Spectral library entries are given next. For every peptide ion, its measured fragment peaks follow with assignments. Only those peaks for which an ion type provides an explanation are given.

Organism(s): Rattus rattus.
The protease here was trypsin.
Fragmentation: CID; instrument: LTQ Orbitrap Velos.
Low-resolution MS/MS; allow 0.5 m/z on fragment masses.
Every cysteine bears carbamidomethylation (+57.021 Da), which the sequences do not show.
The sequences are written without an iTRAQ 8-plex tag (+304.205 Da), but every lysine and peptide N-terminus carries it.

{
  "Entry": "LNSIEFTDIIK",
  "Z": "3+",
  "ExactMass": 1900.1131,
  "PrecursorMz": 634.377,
  "peak_list": [[418.4, 714, "b1"], [431.4, 343, "b5(2+)"], [451.4, 8413, "y1"], [452.4, 991, "y1 iso1"], [505.0, 1177, "b6(2+)"], [532.4, 399, "b2"], [533.4, 118, "b2 iso1"], [546.4, 1125, "y2-H2O or b7-H2O(2+)"], [555.5, 1339, "b7(2+)"], [564.5, 10000, "y2"], [565.5, 1759, "y2 iso1"], [604.0, 1541, "b8-H2O(2+)"], [669.6, 4299, "b9(2+)"], [677.5, 1013, "y3"], [678.6, 215, "y3 iso1"], [726.2, 2494, "b10(2+)"], [732.5, 1637, "b4"], [792.6, 926, "y4"], [793.6, 276, "y4 iso1"], [861.6, 2258, "b5"], [862.6, 593, "b5 iso1"], [893.7, 273, "y5"], [1008.6, 546, "b6"], [1009.7, 229, "b6 iso1"], [1224.6, 2588, "b8"], [1225.7, 1194, "b8 iso1"], [1337.7, 388, "b9"], [1338.8, 175, "b9 iso1"]]
}
Certainty: very high

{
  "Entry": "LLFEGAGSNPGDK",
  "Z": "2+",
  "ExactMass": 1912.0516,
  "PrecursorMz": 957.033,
  "peak_list": [[390.4, 1232, "a1"], [418.4, 6807, "b1"], [419.3, 963, "b1 iso1"], [451.4, 10000, "y1"], [452.4, 1854, "y1 iso1"], [503.5, 958, "a2"], [531.4, 5415, "b2"], [532.4, 1159, "b2 iso1"], [566.4, 696, "y2"], [650.5, 1324, "a3"], [678.5, 3594, "b3"], [679.6, 1265, "b3 iso1"], [702.5, 861, "y4-H2O"], [720.5, 9761, "y4"], [721.5, 3049, "y4 iso1"], [779.5, 717, "a4"], [807.6, 6494, "b4"], [808.6, 2798, "b4 iso1"], [834.5, 2468, "y5"], [835.6, 621, "y5 iso1"], [864.6, 2932, "b5"], [865.6, 1161, "b5 iso1"], [904.5, 533, "y6-NH3"], [921.6, 1100, "y6"], [922.6, 504, "y6 iso1"], [960.5, 772, "y7-H2O"], [978.6, 3647, "y7"], [979.6, 1465, "y7 iso1"], [992.6, 2130, "b7"], [993.7, 789, "b7 iso1"], [1049.7, 1256, "y8"], [1050.7, 644, "y8 iso1"], [1061.7, 1051, "b8-H2O"], [1079.6, 1660, "b8"], [1080.6, 602, "b8 iso1"], [1088.6, 493, "y9-H2O"], [1106.6, 6479, "y9"], [1107.7, 2467, "y9 iso1"], [1175.7, 1398, "b9-H2O"], [1176.7, 876, "b9-H2O iso1"], [1193.7, 7856, "b9"], [1194.6, 4861, "b9 iso1"], [1217.6, 1338, "y10-H2O"], [1235.7, 3098, "y10"], [1236.6, 1481, "y10 iso1"], [1347.7, 763, "b11"], [1382.7, 4248, "y11"], [1383.7, 2275, "y11 iso1"], [1462.7, 7798, "b12"], [1463.7, 5327, "b12 iso1"], [1478.8, 587, "y12-NH3"], [1495.8, 3994, "y12"], [1496.8, 2559, "y12 iso1"]]
}
Certainty: very high

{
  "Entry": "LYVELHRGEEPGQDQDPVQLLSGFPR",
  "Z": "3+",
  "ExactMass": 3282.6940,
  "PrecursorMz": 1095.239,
  "peak_list": [[418.4, 1406, "b1"], [419.4, 189, "b1 iso1"], [553.4, 371, "a2"], [563.3, 289, "y5"], [581.4, 1008, "b2"], [582.4, 236, "b2 iso1"], [676.5, 244, "y6"], [680.6, 379, "b3"], [681.5, 189, "b3 iso1"], [789.6, 329, "y7"], [809.5, 815, "b4"], [810.6, 440, "b4 iso1"], [907.0, 252, "b13(2+)"], [922.6, 613, "b5"], [964.8, 2485, "b14(2+)"], [1059.7, 312, "b6"], [1113.7, 10000, "y10"], [1114.7, 6348, "y10 iso1"], [1215.7, 337, "b7"], [1228.7, 454, "y11"], [1229.6, 320, "y11 iso1"], [1238.4, 642, "y22(2+)"], [1339.7, 886, "y12-NH3"], [1340.7, 483, "y12-NH3 iso1"], [1352.5, 843, "y24(2+) or b21-H2O(2+)"], [1356.7, 1572, "y12"], [1357.7, 1288, "y12 iso1"], [1361.3, 219, "b21(2+)"], [1401.7, 394, "b9"], [1402.8, 337, "b9 iso1"], [1434.1, 2091, "y25(2+)"], [1471.8, 326, "y13"], [1472.8, 278, "y13 iso1"], [1530.8, 1387, "b10"], [1531.9, 1093, "b10 iso1"], [1656.8, 198, "y15"], [1753.8, 2202, "y16"], [1754.8, 2042, "y16 iso1"]]
}
Certainty: very high

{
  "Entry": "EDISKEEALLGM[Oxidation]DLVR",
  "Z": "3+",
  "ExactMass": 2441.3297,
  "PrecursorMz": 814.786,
  "peak_list": [[257.2, 527, "y2-NH3"], [274.4, 1270, "y2"], [387.3, 3826, "y3"], [388.3, 757, "y3 iso1"], [434.3, 2412, "b1"], [435.4, 724, "b1 iso1"], [549.3, 10000, "b2"], [550.3, 2299, "b2 iso1"], [634.4, 435, "a3"], [662.4, 1440, "b3"], [663.4, 517, "b3 iso1"], [706.3, 3076, "y6"], [707.4, 1163, "y6 iso1"], [720.6, 1132, "b7(2+)"], [749.6, 872, "b4"], [755.7, 3196, "b8(2+)"], [812.5, 594, "b9(2+)"], [947.9, 1018, "y14(2+)"], [1003.6, 904, "y9"], [1004.6, 605, "y9 iso1"], [1028.9, 981, "b13(2+)"], [1132.7, 610, "y10"], [1133.8, 404, "y10 iso1"]]
}
Certainty: very high

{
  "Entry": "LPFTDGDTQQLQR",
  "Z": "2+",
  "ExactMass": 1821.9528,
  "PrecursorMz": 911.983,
  "peak_list": [[390.4, 600, "a1"], [418.3, 4043, "b1"], [419.3, 503, "b1 iso1"], [662.5, 167, "b3"], [672.5, 146, "y5"], [773.5, 2279, "y6"], [774.5, 536, "y6 iso1"], [878.6, 1058, "b5"], [879.6, 331, "b5 iso1"], [945.6, 2598, "y8"], [946.6, 697, "y8 iso1"], [1050.6, 754, "b7"], [1051.6, 360, "b7 iso1"], [1060.6, 403, "y9"], [1061.6, 173, "y9 iso1"], [1161.6, 696, "y10"], [1162.6, 133, "y10 iso1"], [1387.7, 395, "y12-H2O"], [1405.7, 10000, "y12"], [1406.7, 5884, "y12 iso1"]]
}
Certainty: very high

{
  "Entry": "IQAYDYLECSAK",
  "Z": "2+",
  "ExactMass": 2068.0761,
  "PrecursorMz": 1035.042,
  "peak_list": [[390.3, 789, "a1"], [418.3, 3699, "b1"], [419.4, 511, "b1 iso1"], [451.3, 2048, "y1"], [518.3, 404, "a2"], [522.4, 763, "y2"], [546.3, 4011, "b2"], [547.3, 706, "b2 iso1"], [589.4, 555, "a3"], [609.4, 692, "y3"], [617.4, 3401, "b3"], [618.5, 603, "b3 iso1"], [752.5, 1232, "a4"], [769.5, 3008, "y4"], [770.5, 475, "y4 iso1"], [780.5, 2274, "b4"], [781.5, 487, "b4 iso1"], [880.5, 641, "y5-H2O"], [895.5, 10000, "b5"], [896.5, 2820, "b5 iso1"], [898.5, 2059, "y5"], [899.5, 813, "y5 iso1"], [1011.6, 745, "y6"], [1058.6, 2996, "b6"], [1059.6, 1360, "b6 iso1"], [1171.6, 3235, "b7"], [1172.6, 1433, "b7 iso1"], [1174.6, 6582, "y7"], [1175.6, 2886, "y7 iso1"], [1282.6, 364, "b8-H2O"], [1289.6, 2283, "y8"], [1290.6, 1172, "y8 iso1"], [1300.6, 3911, "b8"], [1301.6, 1958, "b8 iso1"], [1452.7, 2749, "y9"], [1453.7, 1420, "y9 iso1"], [1460.7, 1232, "b9"], [1461.7, 814, "b9 iso1"], [1523.7, 2323, "y10"], [1524.7, 1616, "y10 iso1"], [1529.8, 533, "b10-H2O"], [1547.8, 520, "b10"], [1600.7, 1260, "b11-H2O"], [1601.7, 1180, "b11-H2O iso1"], [1618.7, 917, "b11"], [1619.7, 1013, "b11 iso1"], [1633.7, 1316, "y11-H2O"], [1651.8, 3164, "y11"], [1652.7, 2343, "y11 iso1"]]
}
Certainty: very high